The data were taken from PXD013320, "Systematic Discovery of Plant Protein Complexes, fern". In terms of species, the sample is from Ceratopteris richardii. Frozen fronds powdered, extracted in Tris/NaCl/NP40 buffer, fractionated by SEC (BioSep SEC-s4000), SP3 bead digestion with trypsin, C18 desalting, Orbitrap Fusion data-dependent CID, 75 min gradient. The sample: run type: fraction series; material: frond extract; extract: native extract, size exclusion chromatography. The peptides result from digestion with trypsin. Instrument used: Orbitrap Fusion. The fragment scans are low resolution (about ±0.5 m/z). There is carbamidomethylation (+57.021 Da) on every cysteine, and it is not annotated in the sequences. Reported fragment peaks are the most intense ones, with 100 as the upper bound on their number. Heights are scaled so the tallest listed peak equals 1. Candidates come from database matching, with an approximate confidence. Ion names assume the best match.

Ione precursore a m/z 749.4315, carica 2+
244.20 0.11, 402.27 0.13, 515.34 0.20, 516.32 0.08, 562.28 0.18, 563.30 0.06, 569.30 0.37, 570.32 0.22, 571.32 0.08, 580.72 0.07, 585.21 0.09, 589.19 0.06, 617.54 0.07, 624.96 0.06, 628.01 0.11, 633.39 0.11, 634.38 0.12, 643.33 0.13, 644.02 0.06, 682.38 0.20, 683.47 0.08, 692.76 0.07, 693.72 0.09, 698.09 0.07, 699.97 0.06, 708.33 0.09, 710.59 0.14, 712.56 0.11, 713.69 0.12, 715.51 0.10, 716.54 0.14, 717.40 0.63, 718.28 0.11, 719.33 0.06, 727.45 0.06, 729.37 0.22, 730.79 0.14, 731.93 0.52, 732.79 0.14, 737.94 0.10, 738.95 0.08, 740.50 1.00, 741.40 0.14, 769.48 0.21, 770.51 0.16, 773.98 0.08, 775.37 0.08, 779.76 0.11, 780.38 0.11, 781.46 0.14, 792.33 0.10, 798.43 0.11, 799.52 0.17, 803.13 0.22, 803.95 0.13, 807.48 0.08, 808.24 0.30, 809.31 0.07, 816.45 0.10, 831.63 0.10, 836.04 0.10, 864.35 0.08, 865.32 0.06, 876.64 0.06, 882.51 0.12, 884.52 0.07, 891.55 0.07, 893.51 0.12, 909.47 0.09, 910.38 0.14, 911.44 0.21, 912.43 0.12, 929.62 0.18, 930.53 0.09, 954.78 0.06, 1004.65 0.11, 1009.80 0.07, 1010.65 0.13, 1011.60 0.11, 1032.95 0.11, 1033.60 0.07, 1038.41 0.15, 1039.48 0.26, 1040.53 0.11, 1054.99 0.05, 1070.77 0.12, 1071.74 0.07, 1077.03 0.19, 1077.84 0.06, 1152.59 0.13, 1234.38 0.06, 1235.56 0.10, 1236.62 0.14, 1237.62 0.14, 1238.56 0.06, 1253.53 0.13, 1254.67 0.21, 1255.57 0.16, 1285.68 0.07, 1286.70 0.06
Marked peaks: y2 = 244.20; y5 = 569.30; y13(2+) = 643.33; y6 = 682.38; y6 13C = 683.47; b8 = 729.37; prec-H2O(2+) = 740.50; y7 = 769.48; b9-H2O = 798.43; b9 = 816.45; y8 = 882.51; b10-H2O = 911.44; b10-H2O 13C = 912.43; b10 = 929.62; b10 13C = 930.53; y10 = 1010.65; b13-H2O = 1236.62; b13 = 1254.67; b13 13C = 1255.57; y13 = 1285.68; y13 13C = 1286.70
Sequence: IVSSTGALSLPEVPK
Confidence: 0.99
PTMs: none | Elemental formula: C67H116N16O22 | Precursor error: +2.3 ppm | Bonds covered: 7 of 14 | Taxon: Ceratopteris richardii | Residues the ladder does not order: I1-V2, S3-T5, G6-A7, P11-V13, P14-K15